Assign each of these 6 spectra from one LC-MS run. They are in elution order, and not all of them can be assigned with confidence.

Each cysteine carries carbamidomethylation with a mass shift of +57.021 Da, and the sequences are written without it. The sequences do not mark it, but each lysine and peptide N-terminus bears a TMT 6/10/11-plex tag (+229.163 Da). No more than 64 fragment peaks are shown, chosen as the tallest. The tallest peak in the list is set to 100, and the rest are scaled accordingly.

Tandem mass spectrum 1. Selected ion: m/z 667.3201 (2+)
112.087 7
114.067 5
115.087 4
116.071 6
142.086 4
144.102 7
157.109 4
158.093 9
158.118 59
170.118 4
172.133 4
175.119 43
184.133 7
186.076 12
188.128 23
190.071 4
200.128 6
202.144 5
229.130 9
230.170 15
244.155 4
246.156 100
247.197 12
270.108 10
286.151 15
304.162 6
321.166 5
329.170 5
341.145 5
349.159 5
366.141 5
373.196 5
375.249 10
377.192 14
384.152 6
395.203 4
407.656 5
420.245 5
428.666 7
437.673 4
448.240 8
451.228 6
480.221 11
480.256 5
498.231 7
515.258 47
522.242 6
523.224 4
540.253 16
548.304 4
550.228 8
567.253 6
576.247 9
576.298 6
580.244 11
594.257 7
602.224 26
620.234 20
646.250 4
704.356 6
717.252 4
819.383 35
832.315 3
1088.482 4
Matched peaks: {"112.087": "imm. R-NH3", "157.109": "y1-H2O", "158.093": "y1-NH3", "175.119": "y1", "229.130": "y2-NH3", "230.170": "tag ion", "246.156": "y2", "270.108": "int(DPG)", "341.145": "int(QDP)", "420.245": "a1", "448.240": "b1", "498.231": "y5-NH3", "515.258": "y5", "548.304": "a2", "576.298": "b2", "704.356": "b3", "819.383": "b4", "1088.482": "b7"}
Suggested sequence: W(+31.99)QQDPGDAR [high, 90%]
Mods: dioxidation on W1; Theoretical neutral mass: 1332.6261 Da; Precursor mass error: -0.4 ppm; Bond coverage: 6 of 8; Protein: Alpha-protein kinase 3 (Alpk3, Q924C5)

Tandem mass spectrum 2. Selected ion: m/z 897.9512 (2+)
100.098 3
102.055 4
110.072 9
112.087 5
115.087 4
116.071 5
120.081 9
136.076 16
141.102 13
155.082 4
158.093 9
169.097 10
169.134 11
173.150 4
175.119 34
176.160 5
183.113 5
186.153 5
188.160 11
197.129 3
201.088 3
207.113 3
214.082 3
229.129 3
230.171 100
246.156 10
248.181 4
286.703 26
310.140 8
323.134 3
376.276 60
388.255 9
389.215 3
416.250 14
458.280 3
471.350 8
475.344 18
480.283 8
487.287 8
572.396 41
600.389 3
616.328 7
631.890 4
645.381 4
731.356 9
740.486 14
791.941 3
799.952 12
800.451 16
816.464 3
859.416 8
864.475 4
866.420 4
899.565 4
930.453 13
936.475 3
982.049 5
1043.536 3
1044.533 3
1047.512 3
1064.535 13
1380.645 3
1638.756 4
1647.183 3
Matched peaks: {"102.055": "imm. E", "112.087": "imm. R-NH3", "136.076": "imm. Y", "158.093": "y1-NH3", "175.119": "y1", "229.129": "y2-NH3", "230.171": "tag ion", "246.156": "y2", "388.255": "a1", "389.215": "y3", "416.250": "b1", "487.287": "b2", "616.328": "b3", "731.356": "b4", "859.416": "b5", "930.453": "b6", "936.475": "y8", "1043.536": "b7", "1044.533": "b7 13C", "1047.512": "y9-NH3", "1064.535": "y9"}
Suggested sequence: WAEDQALYAEE(+14.02)AR [high, 85%]
Mods: methylation on E11; Theoretical neutral mass: 1793.8787 Da; Precursor mass error: +5.1 ppm; Bond coverage: 10 of 12; Protein: Synemin (Synm, Q70IV5)

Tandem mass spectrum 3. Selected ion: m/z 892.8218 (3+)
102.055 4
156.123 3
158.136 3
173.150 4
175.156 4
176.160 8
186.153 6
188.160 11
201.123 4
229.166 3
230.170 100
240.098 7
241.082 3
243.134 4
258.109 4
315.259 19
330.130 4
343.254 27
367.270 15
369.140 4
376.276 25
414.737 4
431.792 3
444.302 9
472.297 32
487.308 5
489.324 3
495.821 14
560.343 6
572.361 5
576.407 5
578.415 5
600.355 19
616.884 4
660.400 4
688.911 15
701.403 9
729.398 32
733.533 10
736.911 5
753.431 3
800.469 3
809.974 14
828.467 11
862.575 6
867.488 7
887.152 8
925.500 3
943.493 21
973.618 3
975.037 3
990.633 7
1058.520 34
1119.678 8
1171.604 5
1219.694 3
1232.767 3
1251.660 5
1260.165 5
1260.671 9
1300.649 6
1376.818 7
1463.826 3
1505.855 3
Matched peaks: {"102.055": "imm. E", "201.123": "int(SL)", "230.170": "tag ion", "240.098": "int(EQ-H2O)", "243.134": "int(LE)", "258.109": "int(EQ)", "315.259": "a1", "330.130": "int(VDD)", "343.254": "b1", "367.270": "y2^2+", "376.276": "y1", "431.792": "y3^2+", "444.302": "a2", "472.297": "b2", "487.308": "y4-NH3^2+", "495.821": "y4^2+", "560.343": "y5^2+", "572.361": "a3", "600.355": "b3", "616.884": "y6^2+", "660.400": "y7^2+", "688.911": "y8^2+", "701.403": "a4", "729.398": "b4", "733.533": "y2", "753.431": "y9^2+", "800.469": "a5", "809.974": "y10^2+", "828.467": "b5", "862.575": "y3", "867.488": "y11^2+", "887.152": "parent-NH3^3+", "943.493": "b6", "990.633": "y4", "1058.520": "b7", "1119.678": "y5", "1171.604": "b8", "1232.767": "y6", "1300.649": "b9", "1376.818": "y8", "1505.855": "y9"}
Suggested sequence: LEQQ(+0.98)VDDLEGSLEQEKK [very high, 98%]
Mods: deamidation on Q4; Theoretical neutral mass: 2675.4474 Da; Precursor mass error: -1.4 ppm; Bond coverage: 16 of 16

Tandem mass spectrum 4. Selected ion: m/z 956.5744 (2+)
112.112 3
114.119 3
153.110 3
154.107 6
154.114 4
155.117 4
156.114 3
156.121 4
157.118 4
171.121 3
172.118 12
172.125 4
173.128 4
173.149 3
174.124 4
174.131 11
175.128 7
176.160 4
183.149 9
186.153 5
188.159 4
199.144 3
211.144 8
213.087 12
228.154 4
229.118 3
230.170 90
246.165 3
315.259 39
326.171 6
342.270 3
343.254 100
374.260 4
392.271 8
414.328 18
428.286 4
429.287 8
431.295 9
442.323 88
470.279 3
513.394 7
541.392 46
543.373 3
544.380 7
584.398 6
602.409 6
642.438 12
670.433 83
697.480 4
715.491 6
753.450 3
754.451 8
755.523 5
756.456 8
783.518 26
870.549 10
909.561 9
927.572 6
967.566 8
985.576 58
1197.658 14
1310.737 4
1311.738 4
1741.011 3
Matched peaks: {"199.144": "int(VV)", "213.087": "int(DP)", "229.118": "int(VE)", "230.170": "tag ion", "315.259": "a1", "326.171": "int(PDL)", "343.254": "b1", "414.328": "a2", "442.323": "b2", "513.394": "a3", "541.392": "b3", "584.398": "y3-H2O", "602.409": "y3", "642.438": "a4", "670.433": "b4", "697.480": "y4-H2O", "715.491": "y4", "755.523": "a5", "783.518": "b5", "870.549": "b6", "909.561": "y6-H2O", "927.572": "y6", "967.566": "b7-H2O", "985.576": "b7", "1197.658": "b9", "1310.737": "b10", "1311.738": "b10 13C"}
Suggested sequence: LVVEISDPDLP(+15.99)LK [moderate, 75%]

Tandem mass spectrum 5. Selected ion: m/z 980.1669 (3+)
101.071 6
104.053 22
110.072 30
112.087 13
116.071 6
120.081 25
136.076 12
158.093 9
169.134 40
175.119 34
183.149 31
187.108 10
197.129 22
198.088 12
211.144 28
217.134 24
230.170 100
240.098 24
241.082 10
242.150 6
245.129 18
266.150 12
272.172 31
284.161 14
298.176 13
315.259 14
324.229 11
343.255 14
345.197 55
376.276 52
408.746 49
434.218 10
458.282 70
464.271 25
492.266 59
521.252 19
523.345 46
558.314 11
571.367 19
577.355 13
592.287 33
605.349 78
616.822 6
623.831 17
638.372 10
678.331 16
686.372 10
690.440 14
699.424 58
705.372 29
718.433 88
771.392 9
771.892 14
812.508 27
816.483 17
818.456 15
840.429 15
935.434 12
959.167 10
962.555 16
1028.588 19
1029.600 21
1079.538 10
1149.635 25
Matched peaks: {"101.071": "imm. Q", "104.053": "imm. M", "112.087": "imm. R-NH3", "120.081": "imm. F", "158.093": "y1-NH3", "175.119": "y1", "230.170": "tag ion", "272.172": "y2", "324.229": "int(LLP)", "345.197": "b1", "408.746": "y6^2+", "464.271": "a2", "492.266": "b2", "558.314": "y4-NH3", "577.355": "a3", "605.349": "b3", "623.831": "y10^2+", "686.372": "y5-NH3", "690.440": "a4", "718.433": "b4", "816.483": "y6", "962.555": "b6"}
Suggested sequence: DFLLPFLEEPM(+15.99)DTE(+14.02)ADLQFRPR [very low, 10%]; DFLLPFLE(+14.02)EPM(+15.99)DTEADLQFRPR [very low, 10%]; DFLLPFLEE(+14.02)PM(+15.99)DTEADLQFRPR [very low, 10%]

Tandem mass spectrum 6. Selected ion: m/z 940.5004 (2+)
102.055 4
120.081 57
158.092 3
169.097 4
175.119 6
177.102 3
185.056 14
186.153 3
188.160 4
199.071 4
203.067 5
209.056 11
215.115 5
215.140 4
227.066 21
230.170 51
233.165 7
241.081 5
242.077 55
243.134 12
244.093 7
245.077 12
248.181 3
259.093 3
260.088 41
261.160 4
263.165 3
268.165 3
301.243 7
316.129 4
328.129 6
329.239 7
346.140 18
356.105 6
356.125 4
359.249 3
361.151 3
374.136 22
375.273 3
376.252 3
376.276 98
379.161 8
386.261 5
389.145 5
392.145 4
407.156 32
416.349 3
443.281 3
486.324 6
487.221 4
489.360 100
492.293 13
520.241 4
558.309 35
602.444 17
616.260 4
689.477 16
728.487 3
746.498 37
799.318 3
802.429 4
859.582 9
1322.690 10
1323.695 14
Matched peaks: {"120.081": "imm. F", "158.092": "y1-NH3", "175.119": "y1", "215.115": "y2-NH3", "230.170": "tag ion", "301.243": "a1", "329.239": "b1", "386.261": "b2", "443.281": "b3", "492.293": "y4", "558.309": "b4", "802.429": "b6", "1322.690": "y12", "1323.695": "y12 13C"}
Suggested sequence: VGGDPFPAVFGDFLGR [moderate, 75%]

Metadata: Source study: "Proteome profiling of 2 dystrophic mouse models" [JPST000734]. The sample was obtained from Mus musculus. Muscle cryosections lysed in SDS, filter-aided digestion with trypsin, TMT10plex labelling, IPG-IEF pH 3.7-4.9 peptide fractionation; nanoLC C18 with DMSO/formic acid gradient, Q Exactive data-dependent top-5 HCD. Conditions of this sample: strain: C57BL/6 background; material: tibialis anterior muscle; health: mixed: healthy and Duchenne muscular dystrophy models; time: 16 weeks of age; multiplexed genotypes: wild type, mdx, mdx52 (3 mice each); fraction: IEF fraction 21. Peptides were produced with trypsin as the protease. The mass spectrometer used was Q Exactive, with HCD as the fragmentation method.